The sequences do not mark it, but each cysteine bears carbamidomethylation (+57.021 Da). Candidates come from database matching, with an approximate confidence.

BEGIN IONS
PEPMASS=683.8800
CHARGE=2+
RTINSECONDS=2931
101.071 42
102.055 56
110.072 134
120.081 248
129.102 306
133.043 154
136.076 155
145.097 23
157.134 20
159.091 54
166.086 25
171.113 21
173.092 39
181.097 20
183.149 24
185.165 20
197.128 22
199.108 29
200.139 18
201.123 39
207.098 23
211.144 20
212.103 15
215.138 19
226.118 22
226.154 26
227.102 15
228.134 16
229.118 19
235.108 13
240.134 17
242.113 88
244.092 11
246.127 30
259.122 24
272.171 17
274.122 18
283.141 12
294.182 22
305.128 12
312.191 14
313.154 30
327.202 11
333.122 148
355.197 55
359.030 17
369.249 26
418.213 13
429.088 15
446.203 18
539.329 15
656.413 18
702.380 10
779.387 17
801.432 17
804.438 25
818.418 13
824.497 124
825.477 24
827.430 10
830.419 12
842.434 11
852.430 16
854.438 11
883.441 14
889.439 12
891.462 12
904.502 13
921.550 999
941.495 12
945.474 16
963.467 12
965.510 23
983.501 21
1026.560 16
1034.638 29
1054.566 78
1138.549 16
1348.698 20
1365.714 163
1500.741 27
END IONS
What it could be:
#1 TACLPPAGTILPR | 99%
Mods: only the fixed ones
Elemental formula: C60H103N17O17S
Monoisotopic mass: 1365.7439 Da
Mass error: +1.2 ppm
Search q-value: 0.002
Protein: Chymotrypsin-like elastase family member 2A (Cela2a, P05208)
Protein's organism: Mus musculus
Stretches of unproven order: T1-A2, P6-A7, G8-L11, P12-R13
Identified fragments: 133.043 (immonium C(cam)), 145.097 (a2), 173.092 (b2), 226.118 (internal-PAG), 272.171 (y2), 305.128 (a3), 333.122 (b3), 418.213 (a4), 446.203 (b4), 656.413 (y6), 824.497 (y8), 921.550 (y9), 1034.638 (y10)

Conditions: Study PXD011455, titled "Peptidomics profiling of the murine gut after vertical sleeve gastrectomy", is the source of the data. The sample comes from Mus musculus. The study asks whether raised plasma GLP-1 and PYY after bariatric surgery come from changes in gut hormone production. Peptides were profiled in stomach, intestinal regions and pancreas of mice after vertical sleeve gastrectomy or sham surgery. A protease was not used on the sample before the peptides were measured. Instrument of acquisition: Q Exactive.